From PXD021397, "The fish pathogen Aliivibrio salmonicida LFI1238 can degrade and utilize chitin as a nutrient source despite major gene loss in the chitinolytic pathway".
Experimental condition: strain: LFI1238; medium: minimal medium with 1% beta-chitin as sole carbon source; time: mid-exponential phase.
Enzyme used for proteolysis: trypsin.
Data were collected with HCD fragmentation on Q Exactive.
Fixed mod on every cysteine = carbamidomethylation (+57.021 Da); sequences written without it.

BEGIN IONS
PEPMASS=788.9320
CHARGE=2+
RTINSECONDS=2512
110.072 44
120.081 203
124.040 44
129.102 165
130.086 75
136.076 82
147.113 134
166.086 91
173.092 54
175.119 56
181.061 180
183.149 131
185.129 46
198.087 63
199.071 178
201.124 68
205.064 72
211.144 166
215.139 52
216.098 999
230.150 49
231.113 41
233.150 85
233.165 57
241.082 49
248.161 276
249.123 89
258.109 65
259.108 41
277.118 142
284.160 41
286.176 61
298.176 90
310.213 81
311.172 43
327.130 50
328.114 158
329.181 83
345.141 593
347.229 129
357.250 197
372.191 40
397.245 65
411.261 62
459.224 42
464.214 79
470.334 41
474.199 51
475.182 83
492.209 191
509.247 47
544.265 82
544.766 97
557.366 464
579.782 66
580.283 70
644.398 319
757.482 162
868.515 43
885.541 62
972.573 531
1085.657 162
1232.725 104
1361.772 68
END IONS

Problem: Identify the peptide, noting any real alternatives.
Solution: SQEFISQLSPLVTK (confidence 99%)

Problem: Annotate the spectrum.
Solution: 216.098 b2+, 345.141 b3+, 972.573 y9+, 557.366 y5+, 644.398 y6+, 248.161 y2+, 120.081 imm. F, 492.209 b4+, 199.071 b2-NH3+, 211.144 internal PL, 129.102 y1-H2O+, 1085.657 y10+, 757.482 y7+, 328.114 b3-NH3+, 277.118 internal EF, 147.113 y1+, 183.149 internal PL-CO, 347.229 y3+, 1232.725 y11+, 298.176 internal LSP, 249.123 internal EF-CO, 475.182 b4-NH3+, 329.181 internal ISQ, 310.213 internal PLV, 464.214 a4+, 130.086 y1-NH3+, 1361.772 y12+, 201.124 internal IS, 397.245 internal SPLV, 258.109 internal QE, 198.087 b2-H2O+, 411.261 internal LSPL, 885.541 y8+, 474.199 b4-H2O+, 327.130 b3-H2O+, 230.150 y2-H2O+, 868.515 y8-NH3+, 311.172 internal ISQ-H2O, 259.108 internal EF-H2O

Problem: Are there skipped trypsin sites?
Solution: None were missed.

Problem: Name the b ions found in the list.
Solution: b2, b3 and b4.

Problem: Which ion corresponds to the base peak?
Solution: Peak m/z 216.098 -> b2+: the first 2 residues (SQ), charge 1+.